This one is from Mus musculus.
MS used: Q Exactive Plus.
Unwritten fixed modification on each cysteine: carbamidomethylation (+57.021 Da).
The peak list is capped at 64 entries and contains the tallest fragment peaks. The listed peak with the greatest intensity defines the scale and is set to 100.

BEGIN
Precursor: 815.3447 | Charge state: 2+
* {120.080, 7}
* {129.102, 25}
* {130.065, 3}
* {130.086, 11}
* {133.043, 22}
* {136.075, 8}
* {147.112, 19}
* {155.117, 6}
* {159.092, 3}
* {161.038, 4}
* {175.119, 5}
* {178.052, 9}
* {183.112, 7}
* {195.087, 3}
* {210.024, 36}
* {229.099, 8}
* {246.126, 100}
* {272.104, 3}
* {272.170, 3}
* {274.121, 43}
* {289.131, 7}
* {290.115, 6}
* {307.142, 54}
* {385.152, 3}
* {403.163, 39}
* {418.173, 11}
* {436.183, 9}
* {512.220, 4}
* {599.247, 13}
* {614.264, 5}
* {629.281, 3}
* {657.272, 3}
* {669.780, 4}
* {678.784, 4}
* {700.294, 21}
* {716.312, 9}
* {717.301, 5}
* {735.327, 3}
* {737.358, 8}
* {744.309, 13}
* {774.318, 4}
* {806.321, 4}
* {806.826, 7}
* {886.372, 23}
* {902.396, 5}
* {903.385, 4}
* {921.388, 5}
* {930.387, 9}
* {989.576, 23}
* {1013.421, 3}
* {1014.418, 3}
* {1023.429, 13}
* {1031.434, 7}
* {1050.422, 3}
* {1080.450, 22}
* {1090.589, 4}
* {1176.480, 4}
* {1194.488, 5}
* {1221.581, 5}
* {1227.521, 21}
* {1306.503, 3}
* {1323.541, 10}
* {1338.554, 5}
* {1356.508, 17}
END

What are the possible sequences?
CLEFGHWTYECK [0.99]

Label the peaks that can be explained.
immonium F	120.080
y1-H2O	129.102
y1-NH3	130.086
a1	133.043
immonium Y	136.075
y1	147.112
immonium W	159.092
internal-GH	195.087
a2	246.126
b2	274.121
y2-H2O	289.131
y2-NH3	290.115
y2	307.142
b3-H2O	385.152
b3	403.163
y3-H2O	418.173
y3	436.183
y7 2+	512.220
y4	599.247
y9 2+	614.264
y10-H2O 2+	669.780
y10 2+	678.784
y5	700.294
a6	716.312
y11 2+	735.327
b6	744.309
parent-NH3 2+	806.826
y6	886.372
a7	902.396
a7 M+1	903.385
b7	930.387
b8-H2O	1013.421
b8-H2O M+1	1014.418
y7	1023.429
b8	1031.434
y8	1080.450
b9-H2O	1176.480
b9	1194.488
y9	1227.521
b10	1323.541
y10-H2O	1338.554

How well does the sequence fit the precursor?
The calculated m/z comes out at 815.3449, for an error of -0.2 ppm.

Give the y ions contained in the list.
y1, y2, y3, y4, y5, y6, y7, y8, y9, y10 and y11.